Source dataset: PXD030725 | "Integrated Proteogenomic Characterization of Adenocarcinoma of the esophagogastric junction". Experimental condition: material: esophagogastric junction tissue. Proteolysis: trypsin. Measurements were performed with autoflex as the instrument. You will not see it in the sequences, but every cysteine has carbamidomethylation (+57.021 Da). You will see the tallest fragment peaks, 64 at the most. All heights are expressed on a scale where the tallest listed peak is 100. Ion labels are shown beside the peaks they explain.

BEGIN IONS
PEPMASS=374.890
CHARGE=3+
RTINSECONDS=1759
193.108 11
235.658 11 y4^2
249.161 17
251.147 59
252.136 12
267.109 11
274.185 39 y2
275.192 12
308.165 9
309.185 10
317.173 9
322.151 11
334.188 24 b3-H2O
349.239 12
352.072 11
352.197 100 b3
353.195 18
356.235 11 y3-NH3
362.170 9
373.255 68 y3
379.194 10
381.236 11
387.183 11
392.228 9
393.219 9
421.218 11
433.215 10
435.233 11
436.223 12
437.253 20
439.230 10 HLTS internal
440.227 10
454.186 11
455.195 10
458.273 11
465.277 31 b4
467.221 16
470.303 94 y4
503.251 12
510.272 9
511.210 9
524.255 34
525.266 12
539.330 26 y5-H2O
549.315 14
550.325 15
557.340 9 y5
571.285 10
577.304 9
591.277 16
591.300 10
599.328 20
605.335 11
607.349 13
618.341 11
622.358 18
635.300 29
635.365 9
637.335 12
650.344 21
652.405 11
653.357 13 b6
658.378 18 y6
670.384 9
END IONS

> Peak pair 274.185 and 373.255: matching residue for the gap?
Observed 99.070, residue mass 99.068, matched to valine (V).

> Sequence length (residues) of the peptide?
Length: 10 residues.

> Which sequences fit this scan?
TIHLTSPVVR (secure, 99%)

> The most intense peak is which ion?
That's b3 at m/z 352.197, in other words the first 3 residues (TIH), charge 1+.

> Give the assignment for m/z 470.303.
mz=470.303; ion=y4; description=the last 4 residues (PVVR), charge 1+

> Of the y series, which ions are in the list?
y2, y3, y4, y5 and y6.